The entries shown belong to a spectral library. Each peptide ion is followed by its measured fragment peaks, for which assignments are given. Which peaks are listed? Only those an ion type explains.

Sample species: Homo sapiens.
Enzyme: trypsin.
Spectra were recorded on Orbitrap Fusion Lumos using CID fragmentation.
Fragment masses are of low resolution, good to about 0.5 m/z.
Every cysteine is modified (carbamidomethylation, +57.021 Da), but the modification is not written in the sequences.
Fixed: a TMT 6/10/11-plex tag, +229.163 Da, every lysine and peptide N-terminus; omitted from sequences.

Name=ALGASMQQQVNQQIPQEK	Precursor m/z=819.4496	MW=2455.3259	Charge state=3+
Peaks
365.7 7 "y4^2+"
376.3 10 "y1"
422.1 3 "y5^2+"
505.3 3 "y2"
542.4 2 "b4"
572.8 3 "b9^2+"
616.3 3 "y3-NH3"
622.3 9 "b10^2+"
730.4 81 "y4"
731.3 12 "y4 isotope"
734.5 5 "b12-H2O^2+"
743.5 10 "b12^2+"
760.4 3 "b6"
807.4 13 "b13^2+"
843.5 10 "y5"
844.4 2 "y5 isotope"
864.0 100 "b14^2+"
888.4 3 "b7"
971.6 3 "y6"
1016.5 2 "b8"
1022.5 12 "y16^2+"
1041.2 4 "b17^2+"
1144.5 3 "b9"
1213.7 3 "y8"
1243.6 9 "b10"
1244.6 2 "b10 isotope"
1357.7 3 "b11"
1485.7 2 "b12"
1726.8 6 "b14"
END
Probability: 99%